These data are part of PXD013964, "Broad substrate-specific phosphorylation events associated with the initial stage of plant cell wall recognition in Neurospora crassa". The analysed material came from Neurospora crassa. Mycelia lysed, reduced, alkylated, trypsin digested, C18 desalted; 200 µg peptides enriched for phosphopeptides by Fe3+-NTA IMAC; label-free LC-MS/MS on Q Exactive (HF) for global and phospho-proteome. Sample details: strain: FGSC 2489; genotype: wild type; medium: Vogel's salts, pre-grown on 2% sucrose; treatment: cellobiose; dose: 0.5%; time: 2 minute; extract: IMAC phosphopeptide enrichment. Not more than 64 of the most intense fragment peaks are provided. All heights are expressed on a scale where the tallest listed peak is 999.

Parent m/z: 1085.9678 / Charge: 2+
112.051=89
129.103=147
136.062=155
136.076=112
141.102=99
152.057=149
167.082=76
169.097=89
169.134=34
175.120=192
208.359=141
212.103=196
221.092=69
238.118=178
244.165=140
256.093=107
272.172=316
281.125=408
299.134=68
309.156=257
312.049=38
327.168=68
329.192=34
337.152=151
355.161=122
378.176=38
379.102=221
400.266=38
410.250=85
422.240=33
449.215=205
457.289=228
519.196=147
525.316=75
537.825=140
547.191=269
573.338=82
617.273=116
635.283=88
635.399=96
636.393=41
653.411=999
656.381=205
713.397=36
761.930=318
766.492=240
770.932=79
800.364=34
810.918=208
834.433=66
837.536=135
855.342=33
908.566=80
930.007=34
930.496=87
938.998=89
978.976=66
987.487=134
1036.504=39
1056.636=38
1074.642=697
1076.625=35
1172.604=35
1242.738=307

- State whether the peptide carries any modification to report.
  Yes. Modification entry: phosphorylation on S3, phosphorylation on S7 and phosphorylation on S11.

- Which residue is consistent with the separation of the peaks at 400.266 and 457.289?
  gap=57.023; residue=glycine (G); residue mass=57.021

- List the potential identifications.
  1. EGS(ph)VPNS(ph)PAPS(ph)AALPVGRPK [99%]

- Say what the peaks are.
  y1-H2O (129.103) | y2 (244.165) | b3-H3PO4 (256.093) | b4-H3PO4 (355.161) | int(PNS(ph)) (379.102) | y3 (400.266) | int(PVGR) (410.250) | y4 (457.289) | y11-H3PO4²⁺ (537.825) | int(PNS(ph)PA) (547.191) | y12-H3PO4²⁺ (573.338) | int(PS(ph)AALP) (617.273) | y6 (653.411) | y7 (766.492) | y16-H3PO4²⁺ (810.918) | y8 (837.536) | y9 (908.566) | y11-H3PO4 (1074.642) | y13-H3PO4 (1242.738)

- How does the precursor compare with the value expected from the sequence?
  The computed m/z is 1085.9704; the error is therefore -2.4 ppm.